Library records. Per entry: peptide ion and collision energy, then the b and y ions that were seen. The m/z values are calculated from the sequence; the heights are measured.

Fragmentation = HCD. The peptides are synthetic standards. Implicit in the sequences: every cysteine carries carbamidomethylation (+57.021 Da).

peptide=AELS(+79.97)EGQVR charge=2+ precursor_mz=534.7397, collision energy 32
175.119:25 <y1>
201.087:100 <b2>
274.187:15 <y2>
314.171:5 <b3>
402.246:9 <y3>
434.700:5 <y7^2>
459.267:89 <y4>
588.310:32 <y5>
755.308:39 <y6>
868.392:5 <y7>

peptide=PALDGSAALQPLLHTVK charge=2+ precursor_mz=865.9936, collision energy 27
147.113:6 <y1>
169.097:41 <b2>
282.181:24 <b3>
347.229:15 <y3>
397.208:53 <b4>
484.288:33 <y4>
541.262:11 <b6>
597.372:12 <y5>
612.299:15 <b7>
667.893:4 <y13^2>
683.336:28 <b8>
692.883:5 <b14^2>
725.407:5 <y14^2>
743.407:19 <b15^2>
781.949:33 <y15^2>
792.941:15 <b16^2>
796.420:23 <b9>
807.509:100 <y7>
817.467:14 <y16^2>
924.479:26 <b10>
935.567:26 <y8>
1048.651:41 <y9>
1119.688:46 <y10>
1190.726:30 <y11>
1247.699:6 <b13>
1277.758:17 <y12>
1334.779:32 <y13>
1384.758:5 <b14>
1449.806:32 <y14>
1562.890:4 <y15>

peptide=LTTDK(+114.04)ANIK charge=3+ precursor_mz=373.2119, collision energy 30
147.113:71 <y1>
215.139:39 <b2>
260.197:30 <y2>
344.211:6 <y5^2>
374.240:41 <y3>
401.725:12 <y6^2>
431.214:2 <b4>
445.277:100 <y4>
452.248:20 <y7^2>
502.772:5 <y8^2>
673.352:1 <b5>
687.415:35 <y5>
744.389:4 <b6>
802.442:57 <y6>
858.432:1 <b7>
903.489:10 <y7>

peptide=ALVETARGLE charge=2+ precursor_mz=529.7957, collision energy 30
148.060:12 <y1>
185.128:69 <b2>
284.197:21 <b3>
413.239:4 <b4>
437.735:15 <y8^2>
474.267:5 <y4>
545.304:18 <y5>
646.352:70 <y6>
741.425:4 <b7>
775.394:100 <y7>
798.447:5 <b8>
874.463:87 <y8>
911.531:9 <b9>

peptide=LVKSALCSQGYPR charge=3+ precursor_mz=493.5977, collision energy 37
136.589:2 <y2^2>
175.119:18 <y1>
213.160:9 <b2>
272.172:37 <y2>
341.255:2 <b3>
428.287:3 <b4>
435.235:10 <y3>
492.257:100 <y4>
494.268:3 <b9^2>
499.324:13 <b5>
612.408:15 <b6>
620.315:29 <y5>
633.817:4 <y11^2>
707.347:51 <y6>
772.439:2 <b7>
867.378:14 <y7>
980.462:4 <y8>
1051.499:4 <y9>
1138.531:9 <y10>

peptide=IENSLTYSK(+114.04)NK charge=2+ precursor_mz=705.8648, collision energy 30
147.113:4 <y1>
243.134:47 <b2>
261.156:11 <y2>
357.177:15 <b3>
444.209:17 <b4>
484.264:2 <y7^2>
503.294:13 <y3>
527.780:2 <y8^2>
557.293:3 <b5>
575.791:5 <b9^2>
584.801:5 <y9^2>
590.326:40 <y4>
649.323:5 <y10^2>
658.341:2 <b6>
753.389:47 <y5>
854.437:100 <y6>
908.436:2 <b8>
967.521:30 <y7>
1054.553:26 <y8>
1150.574:5 <b9>
1168.596:41 <y9>
1297.638:8 <y10>

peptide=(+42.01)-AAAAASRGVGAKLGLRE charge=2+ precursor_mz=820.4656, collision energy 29
185.092:17 <b2>
256.129:30 <b3>
304.162:4 <y2>
327.166:25 <b4>
398.203:10 <b5>
417.246:2 <y3>
474.267:9 <y4>
485.235:5 <b6>
578.352:2 <y11^2>
583.836:6 <b13^2>
587.351:5 <y5>
612.346:5 <b14^2>
621.867:4 <y12^2>
641.337:18 <b7>
692.905:3 <y14^2>
715.446:5 <y6>
728.423:5 <y15^2>
746.939:100 <b16^2>
786.483:3 <y7>
797.426:9 <b9>
843.505:15 <y8>
854.448:4 <b10>
925.485:11 <b11>
999.595:29 <y10>
1053.580:10 <b12>
1166.664:5 <b13>

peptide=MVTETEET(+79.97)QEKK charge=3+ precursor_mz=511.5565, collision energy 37
147.113:100 <y1>
231.116:59 <b2>
275.208:89 <y2>
404.250:40 <y3>
532.309:30 <y4>
536.732:26 <y8^2>
651.777:21 <y10^2>
1072.456:55 <y8>

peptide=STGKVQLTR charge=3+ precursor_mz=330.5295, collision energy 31
175.119:41 <y1>
189.087:9 <b2>
276.167:22 <y2>
372.740:15 <y6^2>
374.203:2 <b4>
389.251:32 <y3>
401.251:28 <y7^2>
451.775:9 <y8^2>
517.309:77 <y4>
616.378:100 <y5>
744.473:3 <y6>
801.494:2 <y7>

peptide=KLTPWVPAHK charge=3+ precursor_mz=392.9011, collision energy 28
147.113:6 <y1>
226.634:20 <y4^2>
242.186:2 <b2>
284.172:23 <y2>
313.687:7 <b5^2>
343.234:9 <b3>
355.209:11 <y3>
417.735:2 <y7^2>
440.287:8 <b4>
452.262:100 <y4>
468.259:3 <y8^2>
551.330:8 <y5>
626.366:45 <b5>
725.434:4 <b6>

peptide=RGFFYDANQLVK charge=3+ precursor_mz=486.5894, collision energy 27
147.113:14 <y1>
246.181:7 <y2>
336.706:2 <y6^2>
359.265:5 <y3>
361.198:22 <b3>
475.751:2 <y8^2>
487.324:7 <y4>
508.267:100 <b4>
550.251:5 <b9^2>
601.367:24 <y5>
606.793:1 <b10^2>
671.330:18 <b5>
672.404:27 <y6>
786.357:30 <b6>
787.431:39 <y7>
857.394:5 <b7>
950.494:5 <y8>
971.437:2 <b8>
1099.496:5 <b9>
1212.580:2 <b10>

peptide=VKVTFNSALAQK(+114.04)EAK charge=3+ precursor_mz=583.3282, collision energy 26
147.113:10 <y1>
218.150:15 <y2>
228.171:24 <b2>
295.169:2 <y4^2>
327.239:6 <b3>
345.203:2 <b6^2>
347.193:8 <y3>
359.198:6 <y5^2>
388.719:9 <b7^2>
394.717:21 <y6^2>
424.237:11 <b8^2>
428.287:3 <b4>
451.259:23 <y7^2>
480.779:8 <b9^2>
486.777:4 <y8^2>
516.298:3 <b10^2>
530.293:4 <y9^2>
575.355:4 <b5>
580.327:2 <b11^2>
587.315:7 <y10^2>
589.330:31 <y4>
660.849:11 <y11^2>
689.398:5 <b6>
701.396:8 <b12^2>
711.373:23 <y12^2>
717.389:49 <y5>
760.907:68 <y13^2>
765.917:8 <b13^2>
776.430:14 <b7>
788.426:100 <y6>
801.436:9 <b14^2>
824.954:9 <y14^2>
847.467:49 <b8>
901.510:53 <y7>
960.551:20 <b9>
972.547:11 <y8>
1031.588:8 <b10>
1059.579:8 <y9>
1159.647:3 <b11>
1173.622:4 <y10>
1320.691:1 <y11>

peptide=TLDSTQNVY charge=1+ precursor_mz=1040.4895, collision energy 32
182.081:7 <y1>
215.139:70 <b2>
281.150:9 <y2>
330.166:100 <b3>
395.193:10 <y3>
417.198:32 <b4>
518.246:19 <b5>
523.251:6 <y4>
646.304:25 <b6>
760.347:32 <b7>
859.416:23 <b8>

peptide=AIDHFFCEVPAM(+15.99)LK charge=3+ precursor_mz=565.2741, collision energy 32
147.113:3 <y1>
185.128:2 <b2>
260.197:2 <y2>
288.165:28 <y5^2>
337.699:2 <y6^2>
366.179:2 <b6^2>
407.232:6 <y3>
437.214:7 <b4>
446.195:3 <b7^2>
478.269:10 <y4>
510.716:3 <b8^2>
575.322:100 <y5>
584.283:16 <b5>
674.391:5 <y6>
731.351:22 <b6>
755.347:2 <y12^2>
803.433:3 <y7>
891.382:12 <b7>
1020.424:40 <b8>
1119.493:4 <b9>